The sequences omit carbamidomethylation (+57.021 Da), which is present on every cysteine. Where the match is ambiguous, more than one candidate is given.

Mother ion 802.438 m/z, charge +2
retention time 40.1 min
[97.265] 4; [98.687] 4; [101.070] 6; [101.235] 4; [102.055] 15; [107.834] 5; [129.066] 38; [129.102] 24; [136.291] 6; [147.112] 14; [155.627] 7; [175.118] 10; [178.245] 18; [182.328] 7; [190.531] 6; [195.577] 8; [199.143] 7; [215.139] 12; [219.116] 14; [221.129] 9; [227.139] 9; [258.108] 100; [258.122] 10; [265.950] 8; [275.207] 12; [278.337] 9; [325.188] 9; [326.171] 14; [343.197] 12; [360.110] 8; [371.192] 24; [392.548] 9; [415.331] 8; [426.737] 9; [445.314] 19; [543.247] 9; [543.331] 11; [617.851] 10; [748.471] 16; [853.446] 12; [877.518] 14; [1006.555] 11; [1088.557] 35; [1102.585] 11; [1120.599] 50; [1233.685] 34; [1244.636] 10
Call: GAEILNEEIW[Trp->Kynurenin]GLKK
Match confidence: high, 90%
Next best: none in contention
Calculated mass: 1602.8617 Da
Bonds covered: 10 of 13
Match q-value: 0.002
Protein match: Small ribosomal subunit protein bS6 (rpsF, A0A0H5BL28)
Residues: 34-47
Taxon: Prevotella intermedia
Order not fixed by the main ion series: G1-A2, I9-W10, G11-L12
Marked peaks:
[97.265] 4 (?); [98.687] 4 (?); [101.070] 6 (a(2)); [101.235] 4 (?); [102.055] 15 (E immonium); [107.834] 5 (?); [129.066] 38 (b(2)); [129.102] 24 (y(1)-H2O); [136.291] 6 (?); [147.112] 14 (y(1)); [155.627] 7 (?); [175.118] 10 (?); [178.245] 18 (?); [182.328] 7 (?); [190.531] 6 (?); [195.577] 8 (?); [199.143] 7 (?); [215.139] 12 (?); [219.116] 14 (?); [221.129] 9 (?); [227.139] 9 (?); [258.108] 100 (b(3)); [258.122] 10 (?); [265.950] 8 (?); [275.207] 12 (y(2)); [278.337] 9 (?); [325.188] 9 (?); [326.171] 14 (?); [343.197] 12 (a(4)); [360.110] 8 (?); [371.192] 24 (b(4)); [392.548] 9 (?); [415.331] 8 (?); [426.737] 9 (?); [445.314] 19 (y(4)); [543.247] 9 (?); [543.331] 11 (?); [617.851] 10 (?); [748.471] 16 (y(6)); [853.446] 12 (?); [877.518] 14 (y(7)); [1006.555] 11 (y(8)); [1088.557] 35 (?); [1102.585] 11 (y(9)-H2O); [1120.599] 50 (y(9)); [1233.685] 34 (y(10)); [1244.636] 10 (?)

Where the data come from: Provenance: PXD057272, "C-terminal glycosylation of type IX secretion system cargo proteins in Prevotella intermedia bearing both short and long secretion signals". This sample is of Prevotella intermedia ATCC 25611 = DSM 20706 origin. Sample conditions: strain: ATCC 25611; medium: brain-heart infusion and tryptic soy broth with hemin, vitamin K and cysteine; time: 24 h growth. The protease used was trypsin. Spectra were acquired on Orbitrap Fusion Lumos.